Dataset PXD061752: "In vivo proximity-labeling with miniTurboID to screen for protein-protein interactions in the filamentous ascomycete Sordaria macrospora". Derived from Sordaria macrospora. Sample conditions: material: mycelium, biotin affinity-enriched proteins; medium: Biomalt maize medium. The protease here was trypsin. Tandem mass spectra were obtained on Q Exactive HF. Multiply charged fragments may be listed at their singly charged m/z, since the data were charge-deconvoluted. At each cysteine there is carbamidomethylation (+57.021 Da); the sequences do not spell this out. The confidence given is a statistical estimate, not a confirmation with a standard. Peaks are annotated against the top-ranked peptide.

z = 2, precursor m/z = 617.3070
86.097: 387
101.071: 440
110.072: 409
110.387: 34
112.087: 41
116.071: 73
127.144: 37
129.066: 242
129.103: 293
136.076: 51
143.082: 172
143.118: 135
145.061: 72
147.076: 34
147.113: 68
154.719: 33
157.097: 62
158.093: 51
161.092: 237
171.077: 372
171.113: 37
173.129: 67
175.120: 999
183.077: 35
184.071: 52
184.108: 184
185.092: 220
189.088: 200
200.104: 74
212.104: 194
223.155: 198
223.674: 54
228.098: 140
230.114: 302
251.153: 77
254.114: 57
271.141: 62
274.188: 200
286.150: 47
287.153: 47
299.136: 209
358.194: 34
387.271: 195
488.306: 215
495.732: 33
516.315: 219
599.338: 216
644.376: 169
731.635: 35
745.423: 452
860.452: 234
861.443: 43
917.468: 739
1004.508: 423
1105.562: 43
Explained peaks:
175.120: y1 +R
274.188: y2 +V
387.271: y3 +L
516.315: y4 +E
644.376: y5 +Q
745.423: y6 +T
860.452: y7 +D
917.468: y8 +G
1004.508: y9 +S
1105.562: y10 +T
129.066: b2 +GA
230.114: b3 +T
158.093: y1-NH3
212.104: b3-H2O
299.136: b4-H2O
101.071: a2
145.061: SG internal
161.092: TS-CO internal
171.077: TS-H2O internal
189.088: TS internal
86.097: imm L/I
112.087: imm R-NH3
Match: GATSGDTQELVR - 0.99
PTMs: none
Formula: C49H84N16O21
Calculated monoisotopic mass: 1232.5997 Da
Error: -0.2 ppm
Matched intensity: 66%
Bond coverage: 10 of 11
Observed mass: 1232.599 Da